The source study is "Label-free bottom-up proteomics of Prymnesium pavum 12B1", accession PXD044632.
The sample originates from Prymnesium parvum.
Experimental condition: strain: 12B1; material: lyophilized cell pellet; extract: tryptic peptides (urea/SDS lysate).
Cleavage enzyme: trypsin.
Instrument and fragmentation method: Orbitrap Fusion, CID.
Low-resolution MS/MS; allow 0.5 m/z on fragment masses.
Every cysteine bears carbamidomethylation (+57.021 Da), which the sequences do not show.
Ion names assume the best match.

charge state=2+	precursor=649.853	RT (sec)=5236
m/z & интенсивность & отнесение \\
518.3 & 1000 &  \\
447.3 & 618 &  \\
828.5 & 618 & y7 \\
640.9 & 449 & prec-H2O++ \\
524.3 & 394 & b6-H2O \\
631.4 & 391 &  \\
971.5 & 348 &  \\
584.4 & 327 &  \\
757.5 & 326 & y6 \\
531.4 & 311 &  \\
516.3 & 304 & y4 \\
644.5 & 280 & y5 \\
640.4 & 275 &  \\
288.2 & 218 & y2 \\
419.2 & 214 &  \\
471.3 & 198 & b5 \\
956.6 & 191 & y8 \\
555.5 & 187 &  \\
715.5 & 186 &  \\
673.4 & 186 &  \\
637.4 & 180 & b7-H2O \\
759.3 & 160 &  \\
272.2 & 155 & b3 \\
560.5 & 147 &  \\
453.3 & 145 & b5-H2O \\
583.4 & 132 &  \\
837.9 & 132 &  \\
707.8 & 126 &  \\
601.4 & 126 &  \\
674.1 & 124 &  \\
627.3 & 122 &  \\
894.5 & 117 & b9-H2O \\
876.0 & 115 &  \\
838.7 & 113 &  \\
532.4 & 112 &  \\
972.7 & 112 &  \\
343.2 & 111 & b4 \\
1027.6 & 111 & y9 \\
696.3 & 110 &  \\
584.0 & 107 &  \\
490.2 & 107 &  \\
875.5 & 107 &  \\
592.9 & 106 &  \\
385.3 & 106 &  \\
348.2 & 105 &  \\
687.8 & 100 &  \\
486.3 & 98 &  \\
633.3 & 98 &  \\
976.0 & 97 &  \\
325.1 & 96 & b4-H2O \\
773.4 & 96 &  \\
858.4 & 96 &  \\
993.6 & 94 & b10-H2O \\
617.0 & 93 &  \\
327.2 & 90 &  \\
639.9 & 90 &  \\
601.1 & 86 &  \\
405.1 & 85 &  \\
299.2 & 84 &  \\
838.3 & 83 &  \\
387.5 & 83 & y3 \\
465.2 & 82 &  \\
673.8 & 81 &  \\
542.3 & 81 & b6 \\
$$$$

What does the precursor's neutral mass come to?
It comes to 1297.691 Da, via (m/z − 1.00728) × 2.

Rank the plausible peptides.
EAAAQALQEVLR (0.99)

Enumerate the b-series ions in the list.
b3, b4, b5 and b6.